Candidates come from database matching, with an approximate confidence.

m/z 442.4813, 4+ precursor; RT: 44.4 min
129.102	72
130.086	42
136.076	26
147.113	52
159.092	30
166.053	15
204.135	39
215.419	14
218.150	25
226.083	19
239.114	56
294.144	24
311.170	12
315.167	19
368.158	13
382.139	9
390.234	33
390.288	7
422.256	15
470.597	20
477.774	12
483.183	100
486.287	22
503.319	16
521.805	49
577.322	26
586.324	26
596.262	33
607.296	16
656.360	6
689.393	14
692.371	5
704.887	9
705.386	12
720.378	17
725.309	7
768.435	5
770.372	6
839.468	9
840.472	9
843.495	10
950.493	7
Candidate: THEDIEAQIREIQGK [high, 99%]
Formula: C74H123N23O27 | Explained intensity: 62% | Protein match: Splicing factor 3B subunit 1 (Sf3b1, Q99NB9) | Residues: 7-21 | Taxon: Mus musculus | Order not fixed by the main ion series: T1-H2, I9-Q13
Fragment matches: 129.102 = y1-H2O+, 130.086 = y1-NH3+, 147.113 = y1+, 204.135 = y2+, 239.114 = b2+, 315.167 = y3-NH3+, 368.158 = b3+, 422.256 = y7++, 477.774 = y8-NH3++, 483.183 = b4+, 486.287 = y8++, 521.805 = y9++, 577.322 = y10-H2O++, 586.324 = y10++, 596.262 = b5+, 725.309 = b6+, 843.495 = y7+

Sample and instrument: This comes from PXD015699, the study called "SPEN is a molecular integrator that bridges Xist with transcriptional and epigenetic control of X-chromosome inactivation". The sample was obtained from Mus musculus. Conditions of this sample: material: nuclear extract; extract: GFP-trap immunoprecipitate. Cleavage enzyme: trypsin. MS instrument: Q Exactive HF-X | fragmentation: HCD.